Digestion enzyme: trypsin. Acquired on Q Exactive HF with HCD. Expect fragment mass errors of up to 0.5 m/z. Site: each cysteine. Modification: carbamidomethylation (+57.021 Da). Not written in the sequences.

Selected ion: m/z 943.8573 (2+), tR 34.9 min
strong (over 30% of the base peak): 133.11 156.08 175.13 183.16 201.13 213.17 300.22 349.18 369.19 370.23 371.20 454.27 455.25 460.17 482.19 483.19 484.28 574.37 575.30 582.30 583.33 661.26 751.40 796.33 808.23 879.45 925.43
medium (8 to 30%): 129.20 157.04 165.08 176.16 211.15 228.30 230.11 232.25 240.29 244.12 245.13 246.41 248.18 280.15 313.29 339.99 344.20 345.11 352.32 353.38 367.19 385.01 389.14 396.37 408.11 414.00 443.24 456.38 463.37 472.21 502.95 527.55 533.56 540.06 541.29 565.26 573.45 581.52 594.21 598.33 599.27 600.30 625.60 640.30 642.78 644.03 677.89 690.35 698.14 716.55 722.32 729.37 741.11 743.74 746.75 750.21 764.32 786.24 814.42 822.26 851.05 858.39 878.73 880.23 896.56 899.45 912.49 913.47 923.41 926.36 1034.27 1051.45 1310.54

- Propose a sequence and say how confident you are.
  EVCSTCVQDFSNCSGH, 99%

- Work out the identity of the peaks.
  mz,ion
156.08,y1
201.13,a2
211.15,b2-H2O
213.17,y2
300.22,y3
371.20,b3-H2O
389.14,b3
460.17,y4
574.37,y5
661.26,y6
808.23,y7
879.45,y15^2+
923.41,y8
1051.45,y9
1310.54,y11